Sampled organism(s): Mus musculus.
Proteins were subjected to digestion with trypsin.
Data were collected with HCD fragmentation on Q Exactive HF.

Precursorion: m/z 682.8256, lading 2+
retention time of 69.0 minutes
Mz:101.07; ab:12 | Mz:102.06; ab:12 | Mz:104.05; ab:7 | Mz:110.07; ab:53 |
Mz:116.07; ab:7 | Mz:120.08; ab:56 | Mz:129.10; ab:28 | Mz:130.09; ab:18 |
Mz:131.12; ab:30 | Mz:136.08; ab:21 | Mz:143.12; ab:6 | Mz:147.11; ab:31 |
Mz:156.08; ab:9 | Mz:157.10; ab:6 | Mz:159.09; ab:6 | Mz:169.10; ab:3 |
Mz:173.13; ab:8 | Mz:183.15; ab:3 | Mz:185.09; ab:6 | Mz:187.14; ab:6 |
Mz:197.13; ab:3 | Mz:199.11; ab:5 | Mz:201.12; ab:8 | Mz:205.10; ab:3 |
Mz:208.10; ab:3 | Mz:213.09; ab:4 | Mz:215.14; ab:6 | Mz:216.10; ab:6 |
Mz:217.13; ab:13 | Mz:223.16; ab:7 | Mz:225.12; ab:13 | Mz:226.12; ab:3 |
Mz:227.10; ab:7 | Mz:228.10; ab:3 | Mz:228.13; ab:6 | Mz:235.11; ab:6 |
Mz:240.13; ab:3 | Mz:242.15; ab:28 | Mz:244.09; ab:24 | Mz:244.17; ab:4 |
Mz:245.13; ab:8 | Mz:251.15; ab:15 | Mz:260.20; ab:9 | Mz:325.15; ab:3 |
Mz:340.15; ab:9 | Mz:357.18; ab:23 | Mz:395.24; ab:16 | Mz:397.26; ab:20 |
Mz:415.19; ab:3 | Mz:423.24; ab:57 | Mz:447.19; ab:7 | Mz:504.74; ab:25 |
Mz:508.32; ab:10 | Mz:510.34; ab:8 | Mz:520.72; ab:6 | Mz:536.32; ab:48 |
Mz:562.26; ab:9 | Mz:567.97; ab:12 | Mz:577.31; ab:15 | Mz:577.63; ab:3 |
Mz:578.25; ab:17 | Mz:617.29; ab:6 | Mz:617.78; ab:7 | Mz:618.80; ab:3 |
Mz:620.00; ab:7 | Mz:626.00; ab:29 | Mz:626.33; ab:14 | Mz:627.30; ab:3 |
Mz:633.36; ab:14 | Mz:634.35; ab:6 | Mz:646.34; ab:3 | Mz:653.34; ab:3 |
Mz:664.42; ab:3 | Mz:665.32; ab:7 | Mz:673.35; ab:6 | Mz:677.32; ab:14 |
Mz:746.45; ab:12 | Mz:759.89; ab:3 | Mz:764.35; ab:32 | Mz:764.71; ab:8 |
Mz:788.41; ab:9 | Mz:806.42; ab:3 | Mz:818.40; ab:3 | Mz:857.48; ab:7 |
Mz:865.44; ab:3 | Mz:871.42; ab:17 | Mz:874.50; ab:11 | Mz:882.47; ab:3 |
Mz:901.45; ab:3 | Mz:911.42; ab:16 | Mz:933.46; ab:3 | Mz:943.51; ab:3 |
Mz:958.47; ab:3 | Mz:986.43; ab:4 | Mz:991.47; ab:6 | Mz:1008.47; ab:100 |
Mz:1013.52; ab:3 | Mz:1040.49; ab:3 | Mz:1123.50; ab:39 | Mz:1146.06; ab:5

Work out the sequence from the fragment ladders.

The 2+ precursor at m/z 682.8256 corresponds to a neutral mass of 1363.637 Da.

y series (read from the C-terminus; start 19.018, water plus a proton):
y1 156.08: +137.06 = H
y3 415.19: +259.11 = tentatively C + R, or M + Q, order unknown
y4 578.25: +163.06 = Y
y5 677.32: +99.07 = V
y6 764.35: +87.03 = S
y7 911.42: +147.07 = F
y8 1008.47: +97.05 = P
y9 1123.50: +115.03 = D
What remains between the final y ion and the whole peptide (MH+)? 241.14 = tentatively L/I + Q, order unknown

The b ions, taken from the N-terminus, build up from a proton (1.007):
b2 242.15: +241.14 = tentatively L/I + Q, order unknown
b3 357.18: +115.03 = D

Sequence with mass gaps: <241.14>DPFSVY<259.11>H.

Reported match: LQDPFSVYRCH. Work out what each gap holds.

The gap of 241.14 is LQ, calculated 241.143.
The gap of 259.11 is RC, calculated 259.110.
The whole peptide comes to 1363.634 Da, against 1363.637 measured.

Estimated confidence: 0.99
Marked peaks:
  101.07 Q immonium
  110.07 H immonium
  120.08 F immonium
  136.08 Y immonium
  156.08 y1
  225.12 b2-NH3
  242.15 b2
  340.15 b3-NH3
  357.18 b3
  415.19 y3
  447.19 int DPFS
  504.74 y8 2+
  562.26 y9 2+
  578.25 y4
  677.32 y5
  764.35 y6
  911.42 y7
  1008.47 y8
  1123.50 y9